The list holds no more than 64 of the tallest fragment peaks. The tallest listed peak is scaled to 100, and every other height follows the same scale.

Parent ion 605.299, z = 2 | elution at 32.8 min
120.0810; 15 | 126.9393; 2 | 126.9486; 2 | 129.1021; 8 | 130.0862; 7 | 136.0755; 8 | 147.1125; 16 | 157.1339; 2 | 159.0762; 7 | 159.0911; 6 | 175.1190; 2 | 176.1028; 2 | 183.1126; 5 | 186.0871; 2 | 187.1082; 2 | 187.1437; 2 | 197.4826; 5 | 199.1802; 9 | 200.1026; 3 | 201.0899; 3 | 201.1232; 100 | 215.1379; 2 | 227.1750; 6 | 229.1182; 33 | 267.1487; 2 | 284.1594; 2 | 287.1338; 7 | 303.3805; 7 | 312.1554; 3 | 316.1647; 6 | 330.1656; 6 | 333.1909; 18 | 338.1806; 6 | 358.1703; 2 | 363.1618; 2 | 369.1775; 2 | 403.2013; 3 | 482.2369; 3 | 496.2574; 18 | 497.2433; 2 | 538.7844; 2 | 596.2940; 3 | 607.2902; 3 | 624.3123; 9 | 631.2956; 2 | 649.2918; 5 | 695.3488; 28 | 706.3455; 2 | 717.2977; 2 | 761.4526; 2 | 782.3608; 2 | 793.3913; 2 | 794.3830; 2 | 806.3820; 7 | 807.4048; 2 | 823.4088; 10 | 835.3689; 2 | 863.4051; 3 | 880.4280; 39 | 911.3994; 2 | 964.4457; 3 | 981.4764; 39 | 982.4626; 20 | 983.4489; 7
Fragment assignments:
147.1125,y1 +K
333.1909,y2 +W
496.2574,y3 +Y
624.3123,y4 +Q
695.3488,y5 +A
823.4088,y6 +Q
880.4280,y7 +G
981.4764,y8 +T
229.1182,b2 +DL
330.1656,b3 +T
129.1021,y1-H2O
130.0862,y1-NH3
316.1647,y2-NH3
607.2902,y4-NH3
806.3820,y6-NH3
863.4051,y7-NH3
964.4457,y8-NH3
482.2369,y8-H2O++
538.7844,y9-H2O++
312.1554,b3-H2O
369.1775,b4-H2O
201.1232,a2
596.2940,precursor-H2O++
159.0762,internal TG
186.0871,internal GQ
187.1437,internal LT-CO
200.1026,internal QA
215.1379,internal LT
287.1338,internal TGQ
358.1703,internal TGQA
136.0755,immonium Y
159.0911,immonium W
Peptide call: DLTGQAQYWK
Probability correct: 99%
PTMs: none | Calculated mass: 1208.5826 Da | Intensity explained: 75% | Bond coverage: 8 of 9 | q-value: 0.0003 | Residues whose order the peaks leave open: D1-L2

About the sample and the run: Digestion of the proteins employed trypsin. Precursor fragmentation: HCD.